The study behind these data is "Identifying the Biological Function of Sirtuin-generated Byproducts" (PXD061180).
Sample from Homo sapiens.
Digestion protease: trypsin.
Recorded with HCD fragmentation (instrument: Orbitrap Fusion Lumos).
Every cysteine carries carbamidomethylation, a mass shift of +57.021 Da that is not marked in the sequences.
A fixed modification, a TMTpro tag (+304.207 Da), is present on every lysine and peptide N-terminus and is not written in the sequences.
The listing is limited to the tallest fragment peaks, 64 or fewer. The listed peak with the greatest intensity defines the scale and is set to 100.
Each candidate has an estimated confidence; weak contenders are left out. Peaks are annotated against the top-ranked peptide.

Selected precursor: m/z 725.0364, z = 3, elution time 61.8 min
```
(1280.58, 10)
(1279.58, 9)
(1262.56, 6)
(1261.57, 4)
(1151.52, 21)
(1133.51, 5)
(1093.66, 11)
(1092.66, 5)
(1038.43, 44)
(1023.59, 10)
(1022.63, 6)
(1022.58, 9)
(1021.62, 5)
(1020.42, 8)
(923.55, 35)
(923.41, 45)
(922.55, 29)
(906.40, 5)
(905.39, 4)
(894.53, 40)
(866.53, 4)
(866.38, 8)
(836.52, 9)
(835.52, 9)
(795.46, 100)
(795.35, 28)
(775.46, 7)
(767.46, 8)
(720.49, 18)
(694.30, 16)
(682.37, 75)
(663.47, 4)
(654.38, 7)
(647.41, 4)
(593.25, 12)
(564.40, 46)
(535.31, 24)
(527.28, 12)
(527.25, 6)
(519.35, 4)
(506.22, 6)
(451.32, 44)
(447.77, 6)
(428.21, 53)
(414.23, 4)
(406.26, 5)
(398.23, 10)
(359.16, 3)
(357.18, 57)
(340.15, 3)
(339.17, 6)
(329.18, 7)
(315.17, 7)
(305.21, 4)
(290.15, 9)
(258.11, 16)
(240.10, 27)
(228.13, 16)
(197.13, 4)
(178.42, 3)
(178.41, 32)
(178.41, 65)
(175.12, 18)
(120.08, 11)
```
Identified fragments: 175.12 [y1] | 290.15 [y2] | 506.22 [y4] | 593.25 [y5] | 694.30 [y6] | 795.35 [y7] | 866.38 [y8] | 923.41 [y9] | 1038.43 [y10] | 1151.52 [y11] | 1279.58 [y12] | 406.26 [b1] | 535.31 [b2] | 682.37 [b3] | 795.46 [b4] | 894.53 [b5] | 1022.58 [b6] | 905.39 [y9-H2O] | 1020.42 [y10-H2O] | 1133.51 [y11-H2O] | 1261.57 [y12-H2O] | 1262.56 [y12-NH3] | 654.38 [a3] | 767.46 [a4] | 866.53 [a5] | 228.13 [VQ internal] | 357.18 [QLD internal] | 120.08 [F immonium] | 305.21 [intact tag] | 906.40 [y9-H2O iso1] | 1023.59 [b6 iso1] | 1280.58 [y12 iso1]
Sequence: TEFLVQLDGATTSSEDR
Reliability: high
Elemental formula: C86[13C]7H150N22[15N]2O35
Calculated mass: 2172.0871 Da
Error: +0.1 ppm
Bond coverage: 15 of 16
Order not fixed by the main ion series: S14-E15